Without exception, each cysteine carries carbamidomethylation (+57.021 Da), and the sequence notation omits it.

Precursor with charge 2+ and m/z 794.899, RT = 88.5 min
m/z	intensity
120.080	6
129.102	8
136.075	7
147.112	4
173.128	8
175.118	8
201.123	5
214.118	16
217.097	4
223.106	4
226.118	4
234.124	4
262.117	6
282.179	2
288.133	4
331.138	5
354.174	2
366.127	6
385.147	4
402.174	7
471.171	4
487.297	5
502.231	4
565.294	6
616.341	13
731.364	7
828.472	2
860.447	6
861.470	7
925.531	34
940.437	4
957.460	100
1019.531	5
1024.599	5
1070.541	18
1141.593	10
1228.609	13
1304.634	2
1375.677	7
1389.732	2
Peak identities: y8 = 957.460, y9 = 1070.541, b2 = 214.118, y11 = 1228.609, y5 = 616.341, y1 = 175.118, y12 = 1375.677, y6 = 731.364, imm F = 120.080, int. NF = 262.117, y4 = 487.297, int. PEDE = 471.171, int. NF-CO = 234.124, y8-NH3 = 940.437, b5-NH3 = 502.231, int. ALP = 282.179
Likeliest peptide: VNFSALPEDEIQAR (prob. 99%)
Calculated monoisotopic mass: 1587.7893 Da; Intensity explained: 59%; Cleavages seen: 8 of 13; From protein: Laminin EGF-like domain-containing protein (MEDL_44235, A0A8S3TJV9); Residues: 149-162; Taxon: Mytilus edulis; Residues the ladder does not order: V1-N2, S4-A5, P7-E8, I11-A13

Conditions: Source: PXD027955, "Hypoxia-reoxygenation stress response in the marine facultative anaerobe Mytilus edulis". The sample originates from Mytilus edulis. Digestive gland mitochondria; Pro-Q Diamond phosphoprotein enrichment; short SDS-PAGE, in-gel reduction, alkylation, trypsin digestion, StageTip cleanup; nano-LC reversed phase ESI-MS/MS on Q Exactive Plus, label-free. The sample: material: digestive gland mitochondria; extract: phosphoprotein enrichment; treatment: hypoxia-reoxygenation (10 min anoxia, 15 min reoxygenation). Digestion of the proteins employed trypsin.